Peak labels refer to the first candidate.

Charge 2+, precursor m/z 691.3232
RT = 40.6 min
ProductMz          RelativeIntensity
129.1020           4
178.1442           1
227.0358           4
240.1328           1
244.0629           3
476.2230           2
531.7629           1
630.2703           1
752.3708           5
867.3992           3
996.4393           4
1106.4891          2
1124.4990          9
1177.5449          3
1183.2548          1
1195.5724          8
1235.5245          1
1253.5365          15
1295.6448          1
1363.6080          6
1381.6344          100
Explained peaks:
1381.6344 → prec
1253.5365 → y9
1124.4990 → y8
752.3708 → y5
996.4393 → y7
1177.5449 → b9
867.3992 → y6
476.2230 → y3
1106.4891 → y8-H2O
240.1328 → b2-H2O
630.2703 → b5
1235.5245 → y9-H2O
531.7629 → b8++
Proposed sequence: KEQEDYIRDW, secure, 99%
Elemental formula: C61H88N16O21
Precursor mass error: +0.6 ppm
Matched intensity: 84%
Cleavages seen: 8 of 9
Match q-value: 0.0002
Precursor neutral mass: 1380.632 Da

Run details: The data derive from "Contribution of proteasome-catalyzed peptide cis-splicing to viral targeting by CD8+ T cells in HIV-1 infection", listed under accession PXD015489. Taxonomy: Homo sapiens. Experimental condition: strain: C8166; material: T cell line cells; treatment: HIV-1 IIIB infection; extract: HLA class I-bound peptides (W6/32 immunoprecipitation). No protease was added before measurement. Run on Orbitrap Fusion Lumos.